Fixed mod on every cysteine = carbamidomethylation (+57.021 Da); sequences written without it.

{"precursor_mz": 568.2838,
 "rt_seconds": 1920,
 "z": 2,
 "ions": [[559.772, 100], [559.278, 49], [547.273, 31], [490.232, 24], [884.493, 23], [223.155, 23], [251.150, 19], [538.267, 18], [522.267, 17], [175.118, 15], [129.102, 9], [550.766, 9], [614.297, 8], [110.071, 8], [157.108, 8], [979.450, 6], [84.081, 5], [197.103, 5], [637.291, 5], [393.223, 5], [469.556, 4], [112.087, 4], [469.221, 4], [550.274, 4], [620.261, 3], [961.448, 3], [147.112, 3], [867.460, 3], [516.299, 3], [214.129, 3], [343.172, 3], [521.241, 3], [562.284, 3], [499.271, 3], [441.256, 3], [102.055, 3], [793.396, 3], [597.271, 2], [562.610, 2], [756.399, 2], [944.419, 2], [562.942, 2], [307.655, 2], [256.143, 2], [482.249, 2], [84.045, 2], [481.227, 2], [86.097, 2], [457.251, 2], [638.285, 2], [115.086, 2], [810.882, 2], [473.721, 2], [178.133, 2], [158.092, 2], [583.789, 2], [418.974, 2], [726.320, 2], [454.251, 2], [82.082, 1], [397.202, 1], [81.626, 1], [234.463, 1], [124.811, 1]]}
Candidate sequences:
1. GRERDEFAR (99%)
PTMs: none | Formula: C46H74N18O16 | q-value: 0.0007 | Protein match: G patch domain-containing protein 1 (GPATCH1, Q9BRR8)
Fragment assignments: 559.77 = precursor-NH3++, 559.28 = precursor-H2O++, 522.27 = y4, 175.12 = y1, 614.30 = b5, 157.11 = y1-H2O, 197.10 = b2-NH3, 637.29 = y5, 393.22 = y3, 112.09 = immonium R-NH3, 620.26 = y5-NH3, 961.45 = b8, 214.13 = b2, 343.17 = b3, 499.27 = b4, 102.06 = immonium E, 793.40 = y6, 597.27 = b5-NH3, 944.42 = b8-NH3, 307.66 = b5++, 482.25 = b4-NH3, 84.05 = immonium E-H2O, 481.23 = b8++, 158.09 = y1-NH3, 726.32 = b6-NH3, 397.20 = y6++

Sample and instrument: The study covers Homo sapiens and Mus musculus. The digestion used trypsin. The mass spectrometer used for acquisition was Q Exactive.